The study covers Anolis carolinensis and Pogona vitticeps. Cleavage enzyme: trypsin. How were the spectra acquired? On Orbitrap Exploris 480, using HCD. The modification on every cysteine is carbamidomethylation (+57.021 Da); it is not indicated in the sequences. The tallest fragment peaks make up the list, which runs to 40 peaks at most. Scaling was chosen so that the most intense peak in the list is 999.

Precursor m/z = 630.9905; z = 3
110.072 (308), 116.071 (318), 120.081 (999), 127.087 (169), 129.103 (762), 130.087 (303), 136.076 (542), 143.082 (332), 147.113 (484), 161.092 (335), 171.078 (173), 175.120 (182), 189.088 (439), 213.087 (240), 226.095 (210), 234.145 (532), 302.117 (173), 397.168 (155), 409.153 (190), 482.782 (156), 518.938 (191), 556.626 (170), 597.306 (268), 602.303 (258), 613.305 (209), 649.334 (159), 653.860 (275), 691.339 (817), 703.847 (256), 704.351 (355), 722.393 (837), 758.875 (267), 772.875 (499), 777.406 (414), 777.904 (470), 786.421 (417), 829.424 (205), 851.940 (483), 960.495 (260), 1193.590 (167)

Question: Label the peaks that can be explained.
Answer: 147.113 y1, 234.145 y2, 482.782 y8 2+, 653.860 y11 2+, 722.393 y12 2+, 786.421 y13 2+, 851.940 y14 2+, 189.088 b2, 691.339 b12 2+, 772.875 b13 2+, 829.424 b14 2+, 129.103 y1-H2O, 130.087 y1-NH3, 777.406 y13-H2O 2+, 777.904 y13-NH3 2+, 171.078 b2-H2O, 302.117 b3-H2O, 161.092 a2, 397.168 int(MQH), 110.072 imm. H, 136.076 imm. Y

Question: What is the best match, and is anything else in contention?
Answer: {"STMQHLNDRLANYLSK": 0.99}